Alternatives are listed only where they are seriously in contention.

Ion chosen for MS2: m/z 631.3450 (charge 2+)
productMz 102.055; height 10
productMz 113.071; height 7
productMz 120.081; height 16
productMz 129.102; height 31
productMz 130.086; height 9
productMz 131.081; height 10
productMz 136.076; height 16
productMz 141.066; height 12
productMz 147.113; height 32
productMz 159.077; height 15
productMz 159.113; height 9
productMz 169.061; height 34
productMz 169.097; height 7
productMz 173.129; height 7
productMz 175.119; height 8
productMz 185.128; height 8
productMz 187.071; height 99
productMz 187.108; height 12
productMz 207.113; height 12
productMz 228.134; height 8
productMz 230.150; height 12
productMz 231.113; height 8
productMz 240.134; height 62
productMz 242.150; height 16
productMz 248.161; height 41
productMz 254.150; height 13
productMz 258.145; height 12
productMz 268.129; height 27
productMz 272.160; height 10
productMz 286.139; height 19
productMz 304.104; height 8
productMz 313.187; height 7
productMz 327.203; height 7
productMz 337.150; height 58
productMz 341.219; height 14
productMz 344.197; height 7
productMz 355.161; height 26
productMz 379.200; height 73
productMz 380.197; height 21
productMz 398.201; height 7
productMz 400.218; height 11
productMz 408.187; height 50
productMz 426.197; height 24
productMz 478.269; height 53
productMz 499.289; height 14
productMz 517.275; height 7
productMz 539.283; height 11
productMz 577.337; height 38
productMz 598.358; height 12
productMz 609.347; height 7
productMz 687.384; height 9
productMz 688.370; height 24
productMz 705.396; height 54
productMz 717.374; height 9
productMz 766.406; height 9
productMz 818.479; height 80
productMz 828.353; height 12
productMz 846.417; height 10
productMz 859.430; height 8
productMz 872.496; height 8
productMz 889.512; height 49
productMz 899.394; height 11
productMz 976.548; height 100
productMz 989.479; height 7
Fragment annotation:
* 102.055 = a1
* 129.102 = y1-18
* 130.086 = y1-17
* 147.113 = y1
* 159.077 = a2
* 159.113 = internal VS-28
* 169.061 = b2-18
* 169.097 = internal VS-18
* 185.128 = internal AL
* 187.071 = b2
* 187.108 = internal VS
* 228.134 = internal QV
* 230.150 = y2-18
* 242.150 = internal LQ
* 248.161 = y2
* 254.150 = internal SAL-18
* 258.145 = a3
* 268.129 = b3-18
* 272.160 = internal SAL
* 286.139 = b3
* 313.187 = internal ALQ
* 327.203 = internal QVV
* 341.219 = internal LQV
* 344.197 = y6-18^2+
* 355.161 = b4-18
* 379.200 = y3
* 400.218 = internal SALQ
* 426.197 = b5-18
* 478.269 = y4
* 539.283 = b6-18
* 577.337 = y5
* 687.384 = y6-18
* 688.370 = y6-17
* 705.396 = y6
* 766.406 = b8-18
* 818.479 = y7
* 872.496 = y8-17
* 889.512 = y8
* 976.548 = y9
Peptide matches:
1. EGVSALQVVMTK: very strong
Mods: none
Molecular formula: C54H96N14O18S
Monoisotopic mass: 1260.6748 Da
Share of listed intensity explained: 72%
Bond coverage: 10 of 11
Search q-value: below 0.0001
From protein: DNA gyrase subunit B (gyrB, A0ABU7INF8)
Observed mass: 1260.675 Da
Stretches of unproven order: E1-G2

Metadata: The origin of the sample is Maribacter sp. MAR_2009_72. Sample details: strain: MAR_2009_72 (DSM 29384); material: cells; medium: HaHa_100V with 0.3 g/L casamino acids; treatment: galactose; dose: 2 g/L; time: harvest at OD600 0.25. Proteins were cut into peptides with trypsin. Fragmentation by HCD; spectra measured on Q Exactive HF.